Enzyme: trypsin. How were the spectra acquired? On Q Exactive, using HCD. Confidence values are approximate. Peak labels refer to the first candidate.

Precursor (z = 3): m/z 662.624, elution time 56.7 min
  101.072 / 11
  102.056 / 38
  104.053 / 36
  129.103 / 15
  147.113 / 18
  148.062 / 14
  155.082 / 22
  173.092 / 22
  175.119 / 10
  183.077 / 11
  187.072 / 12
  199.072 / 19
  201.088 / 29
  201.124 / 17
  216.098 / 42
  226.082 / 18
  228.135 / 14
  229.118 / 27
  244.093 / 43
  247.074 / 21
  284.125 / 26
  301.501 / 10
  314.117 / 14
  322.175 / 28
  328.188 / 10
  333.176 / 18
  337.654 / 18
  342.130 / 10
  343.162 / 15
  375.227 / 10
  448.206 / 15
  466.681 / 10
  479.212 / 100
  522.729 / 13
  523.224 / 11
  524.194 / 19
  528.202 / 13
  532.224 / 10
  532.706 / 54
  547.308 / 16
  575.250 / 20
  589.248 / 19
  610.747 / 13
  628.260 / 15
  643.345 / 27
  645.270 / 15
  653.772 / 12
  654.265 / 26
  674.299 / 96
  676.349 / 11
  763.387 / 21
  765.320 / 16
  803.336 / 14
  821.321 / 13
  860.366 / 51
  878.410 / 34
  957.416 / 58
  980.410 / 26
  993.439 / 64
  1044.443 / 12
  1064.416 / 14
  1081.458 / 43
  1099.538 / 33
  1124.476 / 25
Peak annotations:
147.113	y(1)
333.176	y(3)
448.206	y(4)
674.299	y(6)
337.654	y(6)²⁺
803.336	y(7)
860.366	y(8)
957.416	y(9)
479.212	y(9)²⁺
1044.443	y(10)
522.729	y(10)²⁺
229.118	b(2)
328.188	b(3)
129.103	y(1)-H2O
821.321	y(16)-NH3²⁺
201.124	a(2)
993.439	parent²⁺
284.125	internal PGE
342.130	internal PED
343.162	internal DVQ
101.072	immonium Q
102.056	immonium E
ID: LDVQGQDGESPGEPEDGEK
How sure: very strong, 99%
Modifications: none | Formula: C80H124N22O37 | Calculated monoisotopic mass: 1984.8498 Da | Explained intensity: 43% | Bonds covered: 10 of 18 | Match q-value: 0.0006 | Protein: tRNA-dihydrouridine(47) synthase [NAD(P)(+)] (DUS3L, A0A8V1A9N7) | Protein positions: 59-77 | Protein's organism: Gallus gallus | Neutral mass: 1984.850 Da